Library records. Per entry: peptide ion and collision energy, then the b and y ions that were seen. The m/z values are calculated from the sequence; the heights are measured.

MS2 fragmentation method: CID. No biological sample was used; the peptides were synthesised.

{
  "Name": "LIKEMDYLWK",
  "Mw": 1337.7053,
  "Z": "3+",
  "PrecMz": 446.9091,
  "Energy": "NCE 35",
  "mass_to_charge": [147.113, 167.100, 178.139, 223.642, 227.175, 305.173, 308.180, 333.192, 362.687, 365.694, 428.207, 446.276, 447.225, 484.313, 492.728, 556.776, 596.807, 609.340, 613.318, 615.353, 724.366, 730.380, 855.407, 893.444, 984.450, 1006.528],
  "height": [2, 1, 1, 1, 9, 5, 1, 8, 1, 8, 21, 1, 1, 1, 1, 100, 1, 12, 37, 2, 4, 4, 1, 2, 2, 1],
  "assignment": ["y1", "y2 2+", "b3 2+", "y3 2+", "b2", "y4 2+", "b5 2+", "y2", "y5 2+", "b6 2+", "y6 2+", "y3", "b7 2+", "b4", "y7 2+", "y8 2+", "b9 2+", "y4", "y9 2+", "b5", "y5", "b6", "y6", "b7", "y7", "b8"]
}

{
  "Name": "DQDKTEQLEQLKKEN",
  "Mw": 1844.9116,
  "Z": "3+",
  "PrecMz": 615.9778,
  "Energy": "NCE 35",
  "mass_to_charge": [244.093, 244.111, 259.650, 262.103, 316.192, 359.120, 359.156, 380.222, 390.198, 423.185, 444.743, 479.727, 487.215, 501.285, 518.293, 544.249, 588.262, 608.278, 629.836, 631.377, 664.820, 680.359, 717.305, 728.868, 744.407, 759.436, 801.920, 845.364, 857.436, 865.950, 888.479, 958.448, 1001.563, 1087.490, 1129.621, 1215.549, 1258.664, 1328.633, 1359.711, 1456.728],
  "height": [22, 22, 1, 2, 1, 13, 13, 5, 18, 7, 9, 8, 6, 21, 24, 8, 6, 6, 6, 19, 6, 58, 12, 4, 54, 19, 100, 30, 24, 1, 16, 12, 4, 8, 1, 4, 1, 3, 1, 1],
  "assignment": ["b2", "b4 2+", "y4 2+", "y2", "y5 2+", "b3", "b6 2+", "y6 2+", "y3", "b7 2+", "y7 2+", "b8 2+", "b4", "y8 2+", "y4", "b9 2+", "b5", "b10 2+", "y10 2+", "y5", "b11 2+", "y11 2+", "b6", "b12 2+", "y12 2+", "y6", "y13 2+", "b7", "b14 2+", "y14 2+", "y7", "b8", "y8", "b9", "y9", "b10", "y10", "b11", "y11", "b12"]
}

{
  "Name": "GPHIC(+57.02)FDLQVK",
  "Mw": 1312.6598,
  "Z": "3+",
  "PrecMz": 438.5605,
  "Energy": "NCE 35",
  "mass_to_charge": [147.113, 155.081, 203.116, 244.166, 246.181, 283.131, 292.140, 301.679, 356.665, 374.240, 375.213, 405.224, 414.179, 455.229, 470.721, 487.324, 511.771, 534.750, 565.255, 580.300, 584.284, 602.351, 628.826, 712.324, 749.419, 827.350, 909.450, 940.435, 1068.493],
  "height": [6, 1, 1, 7, 12, 16, 5, 8, 34, 27, 24, 20, 77, 11, 21, 100, 7, 9, 25, 5, 14, 97, 2, 9, 27, 11, 1, 1, 2],
  "assignment": ["y1", "b2", "b4 2+", "y4 2+", "y2", "b5 2+", "b3", "y5 2+", "b6 2+", "y3", "y6 2+", "b4", "b7 2+", "y7 2+", "b8 2+", "y4", "y8 2+", "b9 2+", "b5", "y9 2+", "b10 2+", "y5", "y10 2+", "b6", "y6", "b7", "y7", "b8", "b9"]
}

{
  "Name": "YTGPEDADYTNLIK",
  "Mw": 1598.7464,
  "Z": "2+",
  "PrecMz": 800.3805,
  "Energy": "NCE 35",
  "mass_to_charge": [260.197, 265.118, 322.140, 373.281, 419.193, 469.253, 487.324, 548.235, 588.372, 591.288, 639.814, 663.262, 668.325, 718.849, 734.299, 751.435, 849.326, 866.462, 937.499, 1012.389, 1052.526, 1113.437, 1181.568, 1227.480, 1278.621, 1335.643, 1340.564, 1436.690, 1453.648],
  "height": [3, 3, 1, 3, 1, 2, 8, 3, 14, 1, 35, 6, 100, 21, 4, 24, 9, 36, 32, 2, 26, 2, 6, 2, 10, 28, 4, 3, 4],
  "assignment": ["y2", "b2", "b3", "y3", "b4", "y8 2+", "y4", "b5", "y5", "y10 2+", "y11 2+", "b6", "y12 2+", "y13 2+", "b7", "y6", "b8", "y7", "y8", "b9", "y9", "b10", "y10", "b11", "y11", "y12", "b12", "y13", "b13"]
}

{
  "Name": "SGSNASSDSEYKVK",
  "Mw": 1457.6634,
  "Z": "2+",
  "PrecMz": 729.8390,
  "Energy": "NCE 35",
  "mass_to_charge": [232.093, 246.181, 346.136, 374.276, 417.173, 504.205, 521.756, 537.340, 591.237, 607.252, 614.296, 656.786, 657.812, 666.382, 686.323, 706.264, 753.414, 793.296, 868.441, 922.338, 955.473, 1042.505, 1085.402, 1113.542, 1213.497, 1227.585, 1312.565, 1314.617],
  "height": [1, 7, 4, 8, 17, 5, 3, 28, 2, 4, 18, 2, 32, 6, 13, 24, 43, 2, 23, 8, 55, 100, 7, 24, 9, 4, 24, 3],
  "assignment": ["b3", "y2", "b4", "y3", "b5", "b6", "y9 2+", "y4", "b7", "b12 2+", "y11 2+", "b13 2+", "y12 2+", "y5", "y13 2+", "b8", "y6", "b9", "y7", "b10", "y8", "y9", "b11", "y10", "b12", "y11", "b13", "y12"]
}

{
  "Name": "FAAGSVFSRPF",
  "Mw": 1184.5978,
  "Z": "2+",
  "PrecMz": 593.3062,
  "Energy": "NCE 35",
  "mass_to_charge": [166.086, 219.113, 263.139, 290.150, 327.174, 347.171, 376.708, 419.240, 420.224, 434.203, 448.735, 462.240, 484.253, 506.272, 510.767, 519.772, 533.272, 653.341, 680.340, 752.409, 767.372, 839.441, 896.462, 923.473, 967.500, 1020.526, 1038.537],
  "height": [1, 12, 48, 7, 1, 4, 1, 17, 4, 8, 1, 6, 10, 33, 9, 3, 21, 100, 8, 36, 5, 16, 27, 91, 34, 2, 2],
  "assignment": ["y1", "b2", "y2", "b3", "y5 2+", "b4", "y6 2+", "y3", "y7 2+", "b5", "y8 2+", "b9 2+", "y9 2+", "y4", "b10 2+", "y10 2+", "b6", "y5", "b7", "y6", "b8", "y7", "y8", "b9", "y9", "b10", "y10"]
}

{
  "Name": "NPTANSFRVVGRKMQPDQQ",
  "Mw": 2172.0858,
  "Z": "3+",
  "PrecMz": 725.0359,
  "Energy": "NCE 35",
  "mass_to_charge": [212.103, 275.135, 313.151, 384.188, 390.162, 437.708, 444.720, 487.215, 494.254, 498.231, 515.759, 544.269, 572.299, 585.263, 593.803, 615.273, 650.349, 714.397, 732.331, 746.314, 779.917, 794.922, 838.438, 843.946, 874.409, 892.473, 895.460, 930.979, 949.986, 981.502, 987.501, 1014.016, 1030.029, 1030.510, 1086.569, 1087.531, 1143.591, 1186.600, 1285.668, 1299.692],
  "height": [1, 4, 1, 1, 1, 1, 1, 18, 2, 1, 1, 2, 1, 1, 1, 2, 3, 6, 1, 1, 8, 3, 4, 64, 1, 1, 9, 32, 100, 21, 5, 44, 4, 4, 1, 3, 1, 1, 1, 1],
  "assignment": ["b2", "y2", "b3", "b4", "y3", "y7 2+", "b8 2+", "y4", "b9 2+", "b5", "y8 2+", "y9 2+", "b11 2+", "b6", "y10 2+", "y5", "b12 2+", "b13 2+", "b7", "y6", "b14 2+", "y13 2+", "y14 2+", "b15 2+", "y7", "b16 2+", "y15 2+", "y16 2+", "b17 2+", "y17 2+", "b9", "b18 2+", "y18 2+", "y8", "b10", "y9", "b11", "y10", "y11", "b12"]
}

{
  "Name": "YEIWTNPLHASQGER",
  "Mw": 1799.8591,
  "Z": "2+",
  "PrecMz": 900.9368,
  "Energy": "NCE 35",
  "mass_to_charge": [293.113, 361.183, 392.688, 406.197, 489.242, 497.757, 554.778, 576.274, 592.277, 605.302, 613.304, 647.311, 693.324, 698.342, 749.360, 754.884, 784.370, 807.367, 819.405, 897.454, 994.506, 1017.504, 1108.549, 1154.563, 1209.597, 1225.600, 1312.632, 1395.676, 1440.691, 1508.760, 1626.755],
  "height": [7, 1, 1, 6, 3, 1, 2, 15, 4, 9, 1, 33, 4, 23, 1, 46, 33, 12, 4, 1, 100, 2, 35, 16, 32, 13, 3, 9, 2, 2, 4],
  "assignment": ["b2", "y3", "y7 2+", "b3", "y4", "y9 2+", "y10 2+", "y5", "b4", "y11 2+", "b10 2+", "y6", "b5", "y12 2+", "b13 2+", "y13 2+", "y7", "b6", "y14 2+", "y8", "y9", "b8", "y10", "b9", "y11", "b10", "b11", "y12", "b12", "y13", "b14"]
}

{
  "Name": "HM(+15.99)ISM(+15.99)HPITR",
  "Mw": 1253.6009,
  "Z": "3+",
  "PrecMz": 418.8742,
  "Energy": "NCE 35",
  "mass_to_charge": [143.054, 175.119, 195.129, 243.655, 276.167, 285.102, 312.185, 385.160, 385.703, 389.251, 429.219, 433.686, 485.761, 486.303, 490.228, 540.752, 559.278, 623.362, 632.253, 769.312, 770.398, 857.430, 866.365, 970.514],
  "height": [1, 2, 1, 55, 8, 8, 5, 31, 16, 12, 4, 1, 21, 100, 2, 1, 41, 6, 12, 12, 6, 1, 1, 1],
  "assignment": ["b2 2+", "y1", "y3 2+", "y4 2+", "y2", "b2", "y5 2+", "b6 2+", "y6 2+", "y3", "y7 2+", "b7 2+", "y8 2+", "y4", "b8 2+", "b9 2+", "y9 2+", "y5", "b5", "b6", "y6", "y7", "b7", "y8"]
}